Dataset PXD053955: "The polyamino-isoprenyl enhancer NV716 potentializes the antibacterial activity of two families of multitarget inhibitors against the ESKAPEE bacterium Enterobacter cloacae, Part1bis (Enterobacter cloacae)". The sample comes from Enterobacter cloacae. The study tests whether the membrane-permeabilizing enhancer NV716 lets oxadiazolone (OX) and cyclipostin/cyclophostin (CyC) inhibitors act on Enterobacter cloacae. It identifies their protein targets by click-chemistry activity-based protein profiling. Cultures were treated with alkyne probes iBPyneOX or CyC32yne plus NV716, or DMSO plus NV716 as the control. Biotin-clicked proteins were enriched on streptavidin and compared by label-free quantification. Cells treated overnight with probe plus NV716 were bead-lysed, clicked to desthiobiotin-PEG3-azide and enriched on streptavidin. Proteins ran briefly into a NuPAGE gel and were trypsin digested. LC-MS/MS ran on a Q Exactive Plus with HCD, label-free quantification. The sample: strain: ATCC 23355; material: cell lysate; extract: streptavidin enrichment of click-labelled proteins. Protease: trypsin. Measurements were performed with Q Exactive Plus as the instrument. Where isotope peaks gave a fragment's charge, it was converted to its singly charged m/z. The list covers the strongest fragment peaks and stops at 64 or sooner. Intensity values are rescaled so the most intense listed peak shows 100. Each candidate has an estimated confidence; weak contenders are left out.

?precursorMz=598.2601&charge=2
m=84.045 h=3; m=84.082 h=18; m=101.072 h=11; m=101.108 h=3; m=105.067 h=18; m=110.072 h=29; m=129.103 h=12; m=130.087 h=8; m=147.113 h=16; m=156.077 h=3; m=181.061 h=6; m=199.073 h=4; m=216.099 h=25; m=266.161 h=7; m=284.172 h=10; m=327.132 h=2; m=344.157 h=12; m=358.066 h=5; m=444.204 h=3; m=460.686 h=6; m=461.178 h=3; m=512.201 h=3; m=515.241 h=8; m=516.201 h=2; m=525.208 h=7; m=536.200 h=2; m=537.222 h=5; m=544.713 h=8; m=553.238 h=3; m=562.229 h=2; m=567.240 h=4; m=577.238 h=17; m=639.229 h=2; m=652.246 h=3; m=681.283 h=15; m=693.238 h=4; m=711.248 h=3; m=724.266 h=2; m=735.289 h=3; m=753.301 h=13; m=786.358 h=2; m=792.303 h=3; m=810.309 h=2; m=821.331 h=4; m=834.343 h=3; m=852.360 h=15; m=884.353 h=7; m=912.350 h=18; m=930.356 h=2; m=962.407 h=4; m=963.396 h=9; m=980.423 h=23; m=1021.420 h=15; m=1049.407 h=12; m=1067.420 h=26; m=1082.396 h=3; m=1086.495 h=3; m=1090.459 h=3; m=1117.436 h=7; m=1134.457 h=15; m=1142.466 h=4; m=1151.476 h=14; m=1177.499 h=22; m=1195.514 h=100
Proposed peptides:
* SQQVTDAC[Carbamidomethyl]HK with a sodium ion in place of a proton (+21.982 Da); the site is not settled: high, 90%
Observed mass: 1194.506 Da
Assignments:
m=84.045 h=3 imm(Q-NH3); m=84.082 h=18 imm(K-NH3); m=101.072 h=11 imm(Q); m=101.108 h=3 imm(K); m=105.067 h=18 ?; m=110.072 h=29 imm(H); m=129.103 h=12 y1-H2O; m=130.087 h=8 y1-NH3; m=147.113 h=16 y1; m=156.077 h=3 ?; m=181.061 h=6 ?; m=199.073 h=4 b2-NH3; m=216.099 h=25 b2; m=266.161 h=7 y2-H2O; m=284.172 h=10 y2; m=327.132 h=2 b3-NH3; m=344.157 h=12 b3; m=358.066 h=5 ?; m=444.204 h=3 y3; m=460.686 h=6 ?; m=461.178 h=3 ?; m=512.201 h=3 ?; m=515.241 h=8 y4; m=516.201 h=2 b9-H2O^2+; m=525.208 h=7 b9^2+; m=536.200 h=2 ?; m=537.222 h=5 ?; m=544.713 h=8 ?; m=553.238 h=3 ?; m=562.229 h=2 ?; m=567.240 h=4 ?; m=577.238 h=17 ?; m=639.229 h=2 ?; m=652.246 h=3 y5; m=681.283 h=15 b6; m=693.238 h=4 ?; m=711.248 h=3 ?; m=724.266 h=2 ?; m=735.289 h=3 b7-NH3; m=753.301 h=13 y6; m=786.358 h=2 ?; m=792.303 h=3 ?; m=810.309 h=2 ?; m=821.331 h=4 ?; m=834.343 h=3 ?; m=852.360 h=15 y7; m=884.353 h=7 a8; m=912.350 h=18 b8; m=930.356 h=2 ?; m=962.407 h=4 y8-H2O; m=963.396 h=9 y8-NH3; m=980.423 h=23 y8; m=1021.420 h=15 a9; m=1049.407 h=12 b9; m=1067.420 h=26 ?; m=1082.396 h=3 ?; m=1086.495 h=3 ?; m=1090.459 h=3 ?; m=1117.436 h=7 ?; m=1134.457 h=15 ?; m=1142.466 h=4 ?; m=1151.476 h=14 ?; m=1177.499 h=22 ?; m=1195.514 h=100 p